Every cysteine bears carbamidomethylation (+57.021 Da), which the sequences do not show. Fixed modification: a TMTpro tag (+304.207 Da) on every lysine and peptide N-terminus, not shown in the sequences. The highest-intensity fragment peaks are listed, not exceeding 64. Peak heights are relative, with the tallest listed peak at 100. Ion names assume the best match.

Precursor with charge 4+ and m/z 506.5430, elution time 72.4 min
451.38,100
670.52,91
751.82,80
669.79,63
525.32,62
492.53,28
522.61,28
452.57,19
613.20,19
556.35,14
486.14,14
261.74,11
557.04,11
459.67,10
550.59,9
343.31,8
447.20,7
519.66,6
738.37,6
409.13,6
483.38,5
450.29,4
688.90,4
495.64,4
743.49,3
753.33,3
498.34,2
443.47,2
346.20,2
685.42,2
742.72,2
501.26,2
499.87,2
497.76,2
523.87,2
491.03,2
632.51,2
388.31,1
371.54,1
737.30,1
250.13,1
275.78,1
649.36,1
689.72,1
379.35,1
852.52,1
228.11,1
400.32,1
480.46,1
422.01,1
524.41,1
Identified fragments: y1 = 451.38, b10 2+ = 751.82, b9 2+ = 669.79, y2 = 522.61, y1 13C = 452.57, b8 2+ = 613.20, b7 2+ = 556.35, y2 2+ = 261.74, y3 2+ = 343.31, b5 2+ = 443.47, y3 = 685.42
Hits:
- AEHDQLLLNYAK (0.99)
Modifications: only the fixed ones | Share of listed intensity explained: 53% | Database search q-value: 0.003 | From protein: Lamin-B1 (Lmnb1, P14733) | Protein positions: 113-124 | Residues whose order the peaks leave open: A1-Q5

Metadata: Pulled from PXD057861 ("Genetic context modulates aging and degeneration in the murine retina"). The sample was prepared from Mus musculus. Conditions of this sample: material: retina; mixed conditions: nine mouse strains at 4, 12 and 18 months, both sexes, plus pooled carrier channel. Proteolysis was carried out with trypsin. Fragmentation was carried out by CID, with Orbitrap Eclipse as the instrument. Expect fragment mass errors of up to 0.5 m/z.